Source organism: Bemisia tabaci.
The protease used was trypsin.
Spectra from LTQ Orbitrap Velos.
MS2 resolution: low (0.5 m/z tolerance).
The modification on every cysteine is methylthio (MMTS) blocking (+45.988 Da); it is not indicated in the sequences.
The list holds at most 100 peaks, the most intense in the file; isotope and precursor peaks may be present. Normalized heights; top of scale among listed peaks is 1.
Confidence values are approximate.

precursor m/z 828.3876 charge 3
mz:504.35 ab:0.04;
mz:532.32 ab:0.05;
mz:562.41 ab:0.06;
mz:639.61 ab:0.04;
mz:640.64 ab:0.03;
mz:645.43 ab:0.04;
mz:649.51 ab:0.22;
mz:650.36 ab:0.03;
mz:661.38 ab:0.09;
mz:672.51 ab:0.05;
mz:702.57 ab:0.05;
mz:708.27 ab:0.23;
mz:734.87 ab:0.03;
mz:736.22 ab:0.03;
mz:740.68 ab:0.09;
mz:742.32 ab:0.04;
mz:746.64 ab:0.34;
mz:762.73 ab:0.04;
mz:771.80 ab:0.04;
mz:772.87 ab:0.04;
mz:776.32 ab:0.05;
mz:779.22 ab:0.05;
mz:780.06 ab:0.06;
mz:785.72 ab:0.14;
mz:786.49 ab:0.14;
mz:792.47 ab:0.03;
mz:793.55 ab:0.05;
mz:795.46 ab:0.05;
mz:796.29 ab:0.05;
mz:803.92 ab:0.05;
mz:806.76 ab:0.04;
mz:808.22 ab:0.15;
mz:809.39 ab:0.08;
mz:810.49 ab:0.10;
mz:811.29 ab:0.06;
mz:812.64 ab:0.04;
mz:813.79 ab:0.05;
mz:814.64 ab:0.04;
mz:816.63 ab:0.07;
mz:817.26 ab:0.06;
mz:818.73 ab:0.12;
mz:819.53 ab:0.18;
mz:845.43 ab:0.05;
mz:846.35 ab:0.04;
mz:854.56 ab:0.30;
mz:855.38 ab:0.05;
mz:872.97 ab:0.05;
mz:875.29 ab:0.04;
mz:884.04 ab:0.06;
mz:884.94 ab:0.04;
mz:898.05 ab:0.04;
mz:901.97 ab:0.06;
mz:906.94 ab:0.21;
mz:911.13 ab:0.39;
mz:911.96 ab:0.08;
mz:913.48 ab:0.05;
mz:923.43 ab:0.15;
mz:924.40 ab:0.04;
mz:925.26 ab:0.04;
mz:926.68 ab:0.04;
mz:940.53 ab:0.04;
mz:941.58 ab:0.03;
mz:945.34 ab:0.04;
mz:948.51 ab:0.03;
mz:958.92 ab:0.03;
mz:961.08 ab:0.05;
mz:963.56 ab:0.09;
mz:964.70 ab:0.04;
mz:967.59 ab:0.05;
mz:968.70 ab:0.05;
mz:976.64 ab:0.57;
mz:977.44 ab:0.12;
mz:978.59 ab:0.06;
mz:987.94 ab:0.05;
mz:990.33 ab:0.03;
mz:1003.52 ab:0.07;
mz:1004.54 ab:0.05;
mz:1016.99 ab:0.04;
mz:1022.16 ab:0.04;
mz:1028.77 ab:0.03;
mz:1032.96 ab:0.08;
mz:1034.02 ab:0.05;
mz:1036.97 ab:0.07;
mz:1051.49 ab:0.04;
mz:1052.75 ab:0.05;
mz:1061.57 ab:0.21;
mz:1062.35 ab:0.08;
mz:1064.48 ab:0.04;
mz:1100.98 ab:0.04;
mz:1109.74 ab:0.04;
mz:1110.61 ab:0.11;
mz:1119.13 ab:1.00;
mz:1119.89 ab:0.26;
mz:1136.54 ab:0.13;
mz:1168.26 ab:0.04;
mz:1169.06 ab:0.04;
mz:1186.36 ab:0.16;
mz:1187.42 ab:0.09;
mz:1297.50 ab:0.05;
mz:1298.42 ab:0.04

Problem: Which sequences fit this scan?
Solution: FVDGLMIHSGEPCKDFVNTATR
ID confidence: 99%

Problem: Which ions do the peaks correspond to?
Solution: [(661.38, "y6"), (808.22, "y7"), (923.43, "y8"), (1051.49, "y9"), (1297.50, "y11"), (649.51, "y11^2+"), (785.72, "y14^2+"), (854.56, "y15^2+"), (911.13, "y16^2+"), (976.64, "y17^2+"), (1032.96, "y18^2+"), (1061.57, "y19^2+"), (1119.13, "y20^2+"), (746.64, "y20^3+"), (532.32, "b5"), (776.32, "b7"), (913.48, "b8"), (1186.36, "b11"), (809.39, "y7 iso1"), (924.40, "y8 iso1"), (1187.42, "b11 iso1"), (1298.42, "y11 iso1")]

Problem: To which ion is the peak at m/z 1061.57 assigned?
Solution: The peak at m/z 1061.57 belongs to y19^2+, i.e. the last 19 residues (GLMIHSGEPCKDFVNTATR), charge 2+.

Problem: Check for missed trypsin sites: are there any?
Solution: Yes, 1: after K14.

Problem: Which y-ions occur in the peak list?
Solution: y6, y7, y8, y9, y11, y14, y15, y16, y17, y18, y19 and y20.

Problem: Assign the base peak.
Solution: That peak, m/z 1119.13, is y20^2+: the last 20 residues (DGLMIHSGEPCKDFVNTATR), charge 2+.